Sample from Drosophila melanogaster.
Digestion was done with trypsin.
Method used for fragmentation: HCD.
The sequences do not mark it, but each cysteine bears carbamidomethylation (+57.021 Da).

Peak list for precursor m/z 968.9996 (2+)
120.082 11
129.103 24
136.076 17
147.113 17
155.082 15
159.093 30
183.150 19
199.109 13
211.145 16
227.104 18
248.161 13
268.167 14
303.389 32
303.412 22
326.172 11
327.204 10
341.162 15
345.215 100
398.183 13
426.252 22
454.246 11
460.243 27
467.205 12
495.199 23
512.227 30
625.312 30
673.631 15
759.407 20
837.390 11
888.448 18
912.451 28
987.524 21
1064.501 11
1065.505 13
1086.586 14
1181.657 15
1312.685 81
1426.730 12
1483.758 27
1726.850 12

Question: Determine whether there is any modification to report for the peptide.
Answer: Modifications to report: none.

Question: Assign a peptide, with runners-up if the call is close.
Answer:
1) IPGWGNPEVVEWIDPTK: 99%

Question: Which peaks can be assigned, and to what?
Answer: {"147.113": "y1", "248.161": "y2", "345.215": "y3", "460.243": "y4", "759.407": "y6", "888.448": "y7", "987.524": "y8", "1086.586": "y9", "1312.685": "y11", "1426.730": "y12", "1483.758": "y13", "1726.850": "y15", "912.451": "y16²⁺", "211.145": "b2", "268.167": "b3", "454.246": "b4", "625.312": "b6", "129.103": "y1-H2O", "327.204": "y3-H2O", "183.150": "a2", "426.252": "a4", "155.082": "int PG", "199.109": "int PT", "227.104": "int PE", "326.172": "int PEV", "341.162": "int PGW", "398.183": "int PGWG", "512.227": "int PGWGN", "159.093": "W immonium"}

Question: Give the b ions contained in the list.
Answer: b2, b3, b4 and b6.

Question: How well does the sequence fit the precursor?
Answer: Against the calculated m/z of 968.9938, the error is +6.0 ppm.

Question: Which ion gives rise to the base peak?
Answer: The annotation at m/z 345.215 is y3, which stands for the last 3 residues (PTK), charge 1+.